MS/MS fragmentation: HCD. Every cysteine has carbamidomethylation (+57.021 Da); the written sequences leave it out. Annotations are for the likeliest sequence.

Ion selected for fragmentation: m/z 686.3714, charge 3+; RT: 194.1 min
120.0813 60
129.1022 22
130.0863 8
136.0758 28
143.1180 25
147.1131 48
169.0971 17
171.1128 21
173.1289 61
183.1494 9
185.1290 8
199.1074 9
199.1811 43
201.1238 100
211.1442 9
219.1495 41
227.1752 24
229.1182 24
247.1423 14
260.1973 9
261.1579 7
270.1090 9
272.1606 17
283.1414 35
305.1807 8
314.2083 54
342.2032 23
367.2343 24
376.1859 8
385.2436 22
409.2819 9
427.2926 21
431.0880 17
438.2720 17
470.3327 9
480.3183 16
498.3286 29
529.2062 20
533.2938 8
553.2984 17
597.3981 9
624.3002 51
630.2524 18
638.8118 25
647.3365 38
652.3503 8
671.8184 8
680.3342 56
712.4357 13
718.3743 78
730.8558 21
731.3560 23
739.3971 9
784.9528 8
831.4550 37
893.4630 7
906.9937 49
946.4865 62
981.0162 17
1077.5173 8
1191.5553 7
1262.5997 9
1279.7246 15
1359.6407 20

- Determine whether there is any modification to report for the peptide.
  No reportable modification.

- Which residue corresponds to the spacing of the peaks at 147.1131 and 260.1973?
  The gap equals 113.0842 and corresponds to leucine or isoleucine (L/I), which has a residue mass of 113.0841.

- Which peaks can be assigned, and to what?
  129.1022 → y1-H2O
130.0863 → y1-NH3
143.1180 → AV-CO internal
147.1131 → y1
169.0971 → PA internal
171.1128 → AV internal
173.1289 → a2
185.1290 → LA internal
199.1074 → TP internal
199.1811 → LI-CO internal
201.1238 → b2
227.1752 → LI internal
229.1182 → DL internal
260.1973 → y2
272.1606 → AVT internal
283.1414 → PAN internal
314.2083 → b3
385.2436 → LAVT internal
409.2819 → b4-H2O
427.2926 → b4
470.3327 → a5
480.3183 → b5-H2O
498.3286 → b5
529.2062 → PANMD internal
533.2938 → y5
597.3981 → b6
647.3365 → y6
671.8184 → y13-NH3++
680.3342 → y13++
718.3743 → y7
730.8558 → y14++
731.3560 → y14++ isotope
831.4550 → y8
946.4865 → y9
1077.5173 → y10
1262.5997 → y12

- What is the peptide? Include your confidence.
  - SLILAVTPANMDLANSDALK	99%

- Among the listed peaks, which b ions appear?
  b2, b3, b4, b5 and b6.

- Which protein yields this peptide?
  Dynamin-2 (DNM2, P50570), residues 169 to 188.

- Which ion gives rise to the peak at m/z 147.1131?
  Ion: y1. m/z: 147.1131. Corresponds to the last residue (K), charge 1+.